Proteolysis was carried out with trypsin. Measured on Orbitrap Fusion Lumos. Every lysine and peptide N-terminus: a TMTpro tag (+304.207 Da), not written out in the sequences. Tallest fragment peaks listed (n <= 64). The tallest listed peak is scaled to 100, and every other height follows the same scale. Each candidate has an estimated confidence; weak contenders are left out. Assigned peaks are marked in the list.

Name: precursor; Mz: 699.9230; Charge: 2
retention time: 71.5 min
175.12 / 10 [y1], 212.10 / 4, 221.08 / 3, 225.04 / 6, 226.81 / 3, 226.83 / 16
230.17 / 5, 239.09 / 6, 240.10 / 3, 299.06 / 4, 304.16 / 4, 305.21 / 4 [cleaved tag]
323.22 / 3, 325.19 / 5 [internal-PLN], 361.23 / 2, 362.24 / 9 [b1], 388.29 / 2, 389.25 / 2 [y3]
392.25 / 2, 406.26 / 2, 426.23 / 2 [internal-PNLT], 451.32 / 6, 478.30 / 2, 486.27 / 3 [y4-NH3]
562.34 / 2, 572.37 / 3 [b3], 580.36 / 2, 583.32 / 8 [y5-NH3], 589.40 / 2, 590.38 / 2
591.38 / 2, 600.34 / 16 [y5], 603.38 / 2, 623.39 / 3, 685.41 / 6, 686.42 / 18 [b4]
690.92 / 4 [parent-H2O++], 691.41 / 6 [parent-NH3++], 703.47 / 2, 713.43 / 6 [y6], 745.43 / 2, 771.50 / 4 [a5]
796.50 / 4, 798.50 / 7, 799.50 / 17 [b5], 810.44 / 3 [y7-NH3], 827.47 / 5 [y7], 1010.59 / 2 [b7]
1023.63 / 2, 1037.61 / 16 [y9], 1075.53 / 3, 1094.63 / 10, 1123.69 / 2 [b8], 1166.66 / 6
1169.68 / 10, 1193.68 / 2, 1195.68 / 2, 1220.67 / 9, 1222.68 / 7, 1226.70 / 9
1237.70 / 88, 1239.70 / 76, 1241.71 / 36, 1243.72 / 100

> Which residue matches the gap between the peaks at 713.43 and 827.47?
The distance between the peaks is 114.04, which fits the residue mass of asparagine (N), 114.04.

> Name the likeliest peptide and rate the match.
1. GPLNLPNLTR (prob. 0.99)

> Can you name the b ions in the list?
b1, b3, b4, b5, b7 and b8.

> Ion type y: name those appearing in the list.
y1, y3, y5, y6, y7 and y9.

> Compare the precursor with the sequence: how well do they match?
The calculated m/z comes out at 699.9230, for an error of -0.1 ppm.